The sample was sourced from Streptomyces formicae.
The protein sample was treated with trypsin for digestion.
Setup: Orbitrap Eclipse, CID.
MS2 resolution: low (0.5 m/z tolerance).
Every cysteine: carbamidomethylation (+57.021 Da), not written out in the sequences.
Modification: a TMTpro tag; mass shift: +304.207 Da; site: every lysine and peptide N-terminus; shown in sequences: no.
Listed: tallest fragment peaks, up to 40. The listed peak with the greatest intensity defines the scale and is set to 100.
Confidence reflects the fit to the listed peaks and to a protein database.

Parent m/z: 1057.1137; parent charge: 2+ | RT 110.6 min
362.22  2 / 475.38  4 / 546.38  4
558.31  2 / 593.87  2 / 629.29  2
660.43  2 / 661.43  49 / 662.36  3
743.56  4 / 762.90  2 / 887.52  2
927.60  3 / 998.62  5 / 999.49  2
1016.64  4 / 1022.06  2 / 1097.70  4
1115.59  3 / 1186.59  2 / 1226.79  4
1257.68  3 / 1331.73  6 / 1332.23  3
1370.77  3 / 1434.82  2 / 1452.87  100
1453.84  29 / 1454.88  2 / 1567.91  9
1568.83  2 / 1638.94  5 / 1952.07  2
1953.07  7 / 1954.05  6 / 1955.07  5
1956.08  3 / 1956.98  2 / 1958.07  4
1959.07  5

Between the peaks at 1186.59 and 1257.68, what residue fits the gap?
A gap of 71.09 fits alanine (A), residue mass 71.04.

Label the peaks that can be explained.
1452.87 [y14+], 661.43 [b4+], 1567.91 [y15+], 1638.94 [y16+], 475.38 [b2+], 1226.79 [y12+], 546.38 [b3+], 1016.64 [b7+], 743.56 [y7+], 1370.77 [b11+], 662.36 [b4+ isotope], 1115.59 [b8+], 1257.68 [b10+], 927.60 [y9+], 1186.59 [b9+], 362.22 [b1+], 887.52 [b6+], 1568.83 [y15+ isotope], 1434.82 [y14-H2O+]

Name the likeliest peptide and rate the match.
* GLADPEEVAAITAVLLAR 99%

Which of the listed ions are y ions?
y7, y9, y12, y14, y15 and y16.